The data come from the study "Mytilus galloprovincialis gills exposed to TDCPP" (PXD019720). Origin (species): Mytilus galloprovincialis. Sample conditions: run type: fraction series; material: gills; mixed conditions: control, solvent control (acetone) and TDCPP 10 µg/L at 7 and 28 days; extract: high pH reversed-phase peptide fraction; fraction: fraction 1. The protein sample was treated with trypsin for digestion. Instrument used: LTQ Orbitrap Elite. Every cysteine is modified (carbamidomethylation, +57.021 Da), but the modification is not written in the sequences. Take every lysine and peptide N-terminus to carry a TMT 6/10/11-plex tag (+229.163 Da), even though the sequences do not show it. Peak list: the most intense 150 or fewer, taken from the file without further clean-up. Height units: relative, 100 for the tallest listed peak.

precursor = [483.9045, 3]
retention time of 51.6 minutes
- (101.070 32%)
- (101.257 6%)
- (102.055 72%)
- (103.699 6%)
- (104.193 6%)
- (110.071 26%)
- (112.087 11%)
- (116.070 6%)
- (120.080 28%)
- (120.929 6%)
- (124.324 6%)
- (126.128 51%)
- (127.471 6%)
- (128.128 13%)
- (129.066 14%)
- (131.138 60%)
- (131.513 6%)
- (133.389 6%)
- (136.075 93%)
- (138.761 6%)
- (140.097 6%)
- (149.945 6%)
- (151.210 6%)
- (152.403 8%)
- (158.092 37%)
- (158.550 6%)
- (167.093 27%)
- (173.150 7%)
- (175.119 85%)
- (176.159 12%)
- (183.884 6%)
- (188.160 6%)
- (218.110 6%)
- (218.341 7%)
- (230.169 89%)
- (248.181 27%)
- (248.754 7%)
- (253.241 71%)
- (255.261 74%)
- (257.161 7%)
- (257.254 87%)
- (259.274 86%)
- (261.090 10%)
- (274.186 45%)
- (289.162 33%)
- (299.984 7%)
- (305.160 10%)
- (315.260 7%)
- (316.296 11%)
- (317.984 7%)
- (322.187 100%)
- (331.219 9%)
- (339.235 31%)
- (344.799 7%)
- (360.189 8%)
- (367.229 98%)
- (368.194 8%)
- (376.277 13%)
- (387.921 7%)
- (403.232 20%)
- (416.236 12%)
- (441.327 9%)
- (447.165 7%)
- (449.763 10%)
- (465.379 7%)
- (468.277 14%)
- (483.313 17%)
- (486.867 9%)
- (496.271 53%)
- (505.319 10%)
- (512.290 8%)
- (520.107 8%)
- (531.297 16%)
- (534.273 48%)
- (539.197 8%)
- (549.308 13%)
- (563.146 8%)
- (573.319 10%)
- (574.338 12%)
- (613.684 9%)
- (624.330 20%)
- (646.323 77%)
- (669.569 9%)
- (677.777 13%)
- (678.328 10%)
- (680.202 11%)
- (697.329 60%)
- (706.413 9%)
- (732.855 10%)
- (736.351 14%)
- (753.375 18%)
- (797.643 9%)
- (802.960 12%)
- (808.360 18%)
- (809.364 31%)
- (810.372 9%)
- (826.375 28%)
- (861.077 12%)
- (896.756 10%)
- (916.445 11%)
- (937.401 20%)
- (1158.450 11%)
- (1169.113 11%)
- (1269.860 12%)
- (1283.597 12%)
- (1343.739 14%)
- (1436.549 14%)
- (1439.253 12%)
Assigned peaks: 175.119: y1 | 274.186: y2 | 403.232: y3 | 534.273: y4 | 697.329: y5 | 826.375: y6 | 367.229: b1 | 496.271: b2 | 624.330: b3 | 753.375: b4 | 916.445: b5 | 158.092: y1-NH3 | 257.161: y2-NH3 | 808.360: y6-H2O | 937.401: y7-NH3 | 736.351: b4-NH3 | 339.235: a1 | 468.277: a2 | 101.070: immonium Q | 102.055: immonium E | 110.071: immonium H | 112.087: immonium R-NH3 | 136.075: immonium Y | 230.169: cleaved tag | 126.128: reporter ion | 128.128: reporter ion | 131.138: reporter ion
Proposed sequence: HEQEYMEVR [99%]
Modifications: only the fixed ones; Intensity explained: 46%; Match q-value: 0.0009; From protein: p24 family protein beta-1 (MGAL_10B033489, A0A8B6CIC8); Location: 150-158; Observed mass: 1448.692 Da